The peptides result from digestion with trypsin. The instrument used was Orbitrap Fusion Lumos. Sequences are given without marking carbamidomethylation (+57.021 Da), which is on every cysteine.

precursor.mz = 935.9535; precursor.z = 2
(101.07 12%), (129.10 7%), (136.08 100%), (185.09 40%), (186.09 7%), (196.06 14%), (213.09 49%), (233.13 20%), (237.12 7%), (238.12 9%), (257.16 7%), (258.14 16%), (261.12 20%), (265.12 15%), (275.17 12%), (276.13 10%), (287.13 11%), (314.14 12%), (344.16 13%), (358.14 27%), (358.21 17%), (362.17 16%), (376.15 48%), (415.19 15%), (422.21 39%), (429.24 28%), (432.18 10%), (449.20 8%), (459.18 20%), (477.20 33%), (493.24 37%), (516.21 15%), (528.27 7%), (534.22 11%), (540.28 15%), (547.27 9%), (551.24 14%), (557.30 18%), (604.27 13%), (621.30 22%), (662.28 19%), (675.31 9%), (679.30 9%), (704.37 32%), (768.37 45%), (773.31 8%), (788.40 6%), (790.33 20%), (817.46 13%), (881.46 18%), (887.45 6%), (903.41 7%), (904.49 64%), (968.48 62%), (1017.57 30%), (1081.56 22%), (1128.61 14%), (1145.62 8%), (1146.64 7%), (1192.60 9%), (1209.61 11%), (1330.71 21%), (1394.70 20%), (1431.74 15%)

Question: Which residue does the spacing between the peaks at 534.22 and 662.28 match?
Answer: The residue mass of glutamine (Q) is 128.06, which matches the gap of 128.06.

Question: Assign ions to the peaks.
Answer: 136.08 (immonium Y), 904.49 (y8-64), 968.48 (y8), 213.09 (b2), 376.15 (b3), 768.37 (y6), 185.09 (a2), 422.21 (y3), 493.24 (y4), 477.20 (b4), 704.37 (y6-64), 1017.57 (y9-64), 429.24 (y4-64), 358.14 (b3-18), 1081.56 (y9), 621.30 (y5), 1330.71 (y12-64), 790.33 (b7), 1394.70 (y12), 261.12 (internal PY), 233.13 (internal PY-28), 459.18 (b4-18), 662.28 (b6), 881.46 (y7), 557.30 (y5-64), 358.21 (y3-64), 258.14 (y2-17), 362.17 (internal PYT), 415.19 (internal TGQQ), 265.12 (internal YT), 516.21 (b5-18), 344.16 (internal PYT-18), 604.27 (y5-17), 817.46 (y7-64), 314.14 (internal GQQ), 275.17 (y2), 101.07 (immonium Q), 287.13 (internal TGQ), 534.22 (b5), 1209.61 (y10), 276.13 (internal FQ), 675.31 (internal PYTGQQ), 1192.60 (y10-17), 449.20 (a4), 773.31 (b7-17), 257.16 (y2-18), 903.41 (b8), 186.09 (internal GQ), 129.10 (y1-18), 237.12 (internal YT-28)

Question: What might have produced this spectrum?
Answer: DPYTGQQISLFQAM(+15.99)QK (prob. 0.99)